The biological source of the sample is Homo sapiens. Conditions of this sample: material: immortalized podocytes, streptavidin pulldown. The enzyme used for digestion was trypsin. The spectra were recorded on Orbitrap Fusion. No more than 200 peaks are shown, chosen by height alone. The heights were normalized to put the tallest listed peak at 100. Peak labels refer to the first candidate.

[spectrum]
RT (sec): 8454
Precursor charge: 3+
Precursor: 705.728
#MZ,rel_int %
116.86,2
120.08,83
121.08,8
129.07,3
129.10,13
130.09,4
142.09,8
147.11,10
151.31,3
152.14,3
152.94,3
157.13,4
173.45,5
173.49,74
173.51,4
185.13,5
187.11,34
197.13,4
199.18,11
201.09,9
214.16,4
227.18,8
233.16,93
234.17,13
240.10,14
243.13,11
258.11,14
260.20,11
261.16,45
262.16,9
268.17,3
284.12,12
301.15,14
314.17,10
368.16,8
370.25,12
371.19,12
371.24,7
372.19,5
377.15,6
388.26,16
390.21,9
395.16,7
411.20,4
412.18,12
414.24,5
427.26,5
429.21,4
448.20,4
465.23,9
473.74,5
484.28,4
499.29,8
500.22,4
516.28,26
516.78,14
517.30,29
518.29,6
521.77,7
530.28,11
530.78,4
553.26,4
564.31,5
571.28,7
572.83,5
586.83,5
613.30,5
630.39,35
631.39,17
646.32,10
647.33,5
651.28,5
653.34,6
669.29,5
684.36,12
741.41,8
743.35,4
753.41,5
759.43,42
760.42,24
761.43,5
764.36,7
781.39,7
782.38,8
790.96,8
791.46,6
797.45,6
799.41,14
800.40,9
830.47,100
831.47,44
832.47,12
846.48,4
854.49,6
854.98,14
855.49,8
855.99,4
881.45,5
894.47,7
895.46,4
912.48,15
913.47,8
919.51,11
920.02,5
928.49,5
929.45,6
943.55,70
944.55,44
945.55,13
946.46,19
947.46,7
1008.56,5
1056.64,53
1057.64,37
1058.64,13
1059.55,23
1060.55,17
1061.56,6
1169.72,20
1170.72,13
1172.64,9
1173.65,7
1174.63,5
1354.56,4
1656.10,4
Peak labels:
  830.47 y7
  233.16 a2
  120.08 Imm-F
  943.55 y8
  1056.64 y9
  261.16 b2
  831.47 y7 isotope
  944.55 y8 isotope
  759.43 y6
  1057.64 y9 isotope
  630.39 y5
  517.30 y4
  1059.55 b8
  1169.72 y10
  946.46 b7
  1060.55 b8 isotope
  631.39 y5 isotope
  388.26 y3
  240.10 internal-EQ-H2O
  301.15 internal-NK(+58.01)
  258.11 internal-EQ
  854.98 y14-NH3++
  129.10 y1-H2O
  1170.72 y10 isotope
  1058.64 y9 2nd isotope
  234.17 a2 isotope
  945.55 y8 2nd isotope
  832.47 y7 2nd isotope
  370.25 y3-H2O
  371.19 internal-LEQ
  243.13 internal-LE
  919.51 y15-NH3++
  260.20 y2
  530.28 b8++
  199.18 internal-IL-CO
  147.11 y1
  314.17 internal-LAE
  646.32 b5
  1172.64 b9
  465.23 b7-NH3++
  390.21 b3
  201.09 internal-AE
  262.16 b2 isotope
  227.18 internal-IL
  121.08 Imm-F isotope
  741.41 y6-H2O
  499.29 y4-H2O
  855.49 y14-NH3++ isotope
  790.96 y13-NH3++
  371.24 y3-NH3
  1173.65 b9 isotope
  521.77 b8-NH3++
  947.46 b7 isotope
  791.46 y13-NH3++ isotope
  1061.56 b8 2nd isotope
  854.49 y14-H2O++
  929.45 b7-NH3
  586.83 b9++
  928.49 b15++
  473.74 b7++
  427.26 internal-LLAE
  372.19 b3-H2O
  185.13 internal-LA
  920.02 y15-NH3++ isotope
  414.24 internal-NK(+58.01)I
  429.21 internal-QNK(+58.01)
  855.99 y14-NH3++ 2nd isotope
  157.13 internal-LA-CO
  130.09 y1-NH3
  484.28 internal-LEQL
Proposed peptide: FLEQQNK(+58.01)ILLAELEQLK (prob. 0.70)
Neutral mass: 2114.162 Da